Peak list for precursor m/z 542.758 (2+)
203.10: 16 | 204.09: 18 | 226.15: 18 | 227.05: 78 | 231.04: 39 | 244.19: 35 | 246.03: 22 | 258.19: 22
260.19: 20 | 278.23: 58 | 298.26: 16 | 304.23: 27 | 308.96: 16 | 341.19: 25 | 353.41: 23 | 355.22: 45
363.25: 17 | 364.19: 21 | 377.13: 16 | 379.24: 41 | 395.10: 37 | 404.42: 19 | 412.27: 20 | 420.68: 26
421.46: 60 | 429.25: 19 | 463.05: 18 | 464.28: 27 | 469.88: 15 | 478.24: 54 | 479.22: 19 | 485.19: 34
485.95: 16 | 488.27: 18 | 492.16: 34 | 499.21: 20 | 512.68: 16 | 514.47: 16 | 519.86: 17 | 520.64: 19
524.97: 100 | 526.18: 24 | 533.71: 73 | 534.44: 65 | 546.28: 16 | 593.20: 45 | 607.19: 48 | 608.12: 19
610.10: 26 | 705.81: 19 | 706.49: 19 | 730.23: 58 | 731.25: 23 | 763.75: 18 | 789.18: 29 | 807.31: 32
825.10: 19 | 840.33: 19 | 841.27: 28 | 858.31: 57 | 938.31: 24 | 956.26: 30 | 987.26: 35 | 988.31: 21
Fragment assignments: y2 +MK at 278.23, y3 +T at 379.24, y4 +V at 478.24, y5 +D at 593.20, y6 +H at 730.23, y7 +Q at 858.31, y8 +E at 987.26, b2 +PE at 227.05, b3 +Q at 355.22, b4 +H at 492.16, b5 +D at 607.19, b7 +VT at 807.31, b8 +M at 938.31, y2-H2O at 260.19, y7-H2O at 840.33, p-H2O++ at 533.71, y4 13C at 479.22, b5 13C at 608.12, y6 13C at 731.25, y8 13C at 988.31
Rank 1: PEQHDVTMK
Match probability: 99%
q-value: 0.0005
Protein: Spore protein YabP (yabP, P37558)
Species: Bacillus subtilis
Termini: one end was not made by the enzyme

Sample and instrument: Source organism: Bacillus subtilis subsp. subtilis NCIB 3610 = ATCC 6051 = DSM 10. Sample conditions: strain: NCIB 3610; material: pellicle biofilm cells; time: 32 h. The digesting enzyme was trypsin. Precursors were fragmented using HCD. MS2 resolution: low (0.5 m/z tolerance).